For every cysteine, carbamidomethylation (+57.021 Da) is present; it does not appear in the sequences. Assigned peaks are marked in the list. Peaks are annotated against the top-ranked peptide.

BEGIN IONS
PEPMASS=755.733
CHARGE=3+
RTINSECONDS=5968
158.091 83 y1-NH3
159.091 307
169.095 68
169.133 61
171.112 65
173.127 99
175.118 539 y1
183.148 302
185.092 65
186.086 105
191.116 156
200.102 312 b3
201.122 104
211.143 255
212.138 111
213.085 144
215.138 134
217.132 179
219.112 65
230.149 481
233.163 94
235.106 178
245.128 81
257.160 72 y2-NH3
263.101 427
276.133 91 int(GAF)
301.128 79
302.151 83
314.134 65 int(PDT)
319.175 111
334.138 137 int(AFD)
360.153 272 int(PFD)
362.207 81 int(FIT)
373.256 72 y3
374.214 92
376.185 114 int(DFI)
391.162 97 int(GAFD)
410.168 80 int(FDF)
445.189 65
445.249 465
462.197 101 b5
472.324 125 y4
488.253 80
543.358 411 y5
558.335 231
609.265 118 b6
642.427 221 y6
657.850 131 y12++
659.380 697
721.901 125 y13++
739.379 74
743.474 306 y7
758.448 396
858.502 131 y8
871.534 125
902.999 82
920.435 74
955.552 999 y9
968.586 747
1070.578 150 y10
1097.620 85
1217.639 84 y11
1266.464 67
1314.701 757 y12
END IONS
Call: AGAFDFITKPFDPDTVAVVVR - very high, 99%
Modified residues: none
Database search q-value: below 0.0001
Precursor neutral mass: 2264.177 Da
Stretches of unproven order: A1-A3, F4-D5, I7-T8

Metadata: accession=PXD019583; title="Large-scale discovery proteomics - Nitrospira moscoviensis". Sample species: Nitrospira moscoviensis. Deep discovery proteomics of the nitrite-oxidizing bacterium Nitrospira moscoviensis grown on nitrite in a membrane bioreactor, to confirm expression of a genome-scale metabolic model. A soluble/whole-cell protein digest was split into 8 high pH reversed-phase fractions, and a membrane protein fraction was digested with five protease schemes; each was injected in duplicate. Sample conditions: run type: fraction series; strain: M-1; genome: NZ_CP011801.1; material: cells; medium: NOB mineral salts medium with nitrite; setting: membrane bioreactor, steady state; extract: soluble protein fraction, high pH reversed-phase fractionated; fraction: high pH fraction 6. Enzyme: trypsin. The data come from Q Exactive.